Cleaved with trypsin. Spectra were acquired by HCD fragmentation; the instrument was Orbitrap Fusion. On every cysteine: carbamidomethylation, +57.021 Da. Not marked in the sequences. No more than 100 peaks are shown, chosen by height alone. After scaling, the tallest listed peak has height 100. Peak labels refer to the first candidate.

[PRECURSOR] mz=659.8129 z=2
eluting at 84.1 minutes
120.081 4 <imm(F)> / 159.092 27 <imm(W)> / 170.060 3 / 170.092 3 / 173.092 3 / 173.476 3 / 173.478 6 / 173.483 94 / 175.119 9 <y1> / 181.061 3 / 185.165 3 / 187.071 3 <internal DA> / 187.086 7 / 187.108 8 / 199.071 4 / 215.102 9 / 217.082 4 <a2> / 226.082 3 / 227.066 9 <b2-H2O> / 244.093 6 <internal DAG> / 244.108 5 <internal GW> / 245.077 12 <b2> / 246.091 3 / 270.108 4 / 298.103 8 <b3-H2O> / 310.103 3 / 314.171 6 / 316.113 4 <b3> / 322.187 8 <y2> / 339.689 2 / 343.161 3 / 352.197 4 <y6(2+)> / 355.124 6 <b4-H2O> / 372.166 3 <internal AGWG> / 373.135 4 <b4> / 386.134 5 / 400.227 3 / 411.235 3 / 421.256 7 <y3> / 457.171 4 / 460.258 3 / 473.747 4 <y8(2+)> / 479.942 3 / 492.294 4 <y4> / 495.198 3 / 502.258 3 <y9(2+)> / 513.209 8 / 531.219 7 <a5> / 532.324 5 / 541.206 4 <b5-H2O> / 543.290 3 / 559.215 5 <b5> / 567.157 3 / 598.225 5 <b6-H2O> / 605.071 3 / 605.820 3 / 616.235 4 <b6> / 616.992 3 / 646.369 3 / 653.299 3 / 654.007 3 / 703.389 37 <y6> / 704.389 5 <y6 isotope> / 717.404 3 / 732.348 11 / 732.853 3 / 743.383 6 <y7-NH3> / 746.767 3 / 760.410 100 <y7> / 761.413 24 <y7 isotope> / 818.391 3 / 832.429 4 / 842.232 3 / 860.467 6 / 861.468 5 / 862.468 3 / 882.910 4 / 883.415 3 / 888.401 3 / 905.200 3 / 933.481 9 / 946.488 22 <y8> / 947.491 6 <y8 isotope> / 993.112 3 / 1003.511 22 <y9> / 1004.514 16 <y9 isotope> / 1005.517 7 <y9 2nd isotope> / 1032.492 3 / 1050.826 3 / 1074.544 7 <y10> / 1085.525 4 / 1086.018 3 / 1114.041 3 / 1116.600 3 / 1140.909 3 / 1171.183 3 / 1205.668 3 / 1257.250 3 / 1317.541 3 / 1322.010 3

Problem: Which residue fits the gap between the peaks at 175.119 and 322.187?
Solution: It works out to 147.068, which fits phenylalanine (F) (residue mass 147.068).

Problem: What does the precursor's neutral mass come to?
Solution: 1317.611 Da, where the mass equals 2 times (m/z − 1.00728).

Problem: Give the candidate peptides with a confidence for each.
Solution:
1. EDAGWGPNAVFR, probability 0.99

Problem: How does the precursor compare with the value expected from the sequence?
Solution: Error in ppm: +0.8 (calculated m/z 659.8124).

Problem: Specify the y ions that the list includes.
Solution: y1, y2, y3, y4, y6, y7, y8, y9 and y10.

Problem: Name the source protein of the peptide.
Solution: Adrenodoxin reductase (EZY10, A2PZC1), residues 199 to 210; it is shared, with other genes numbering 1.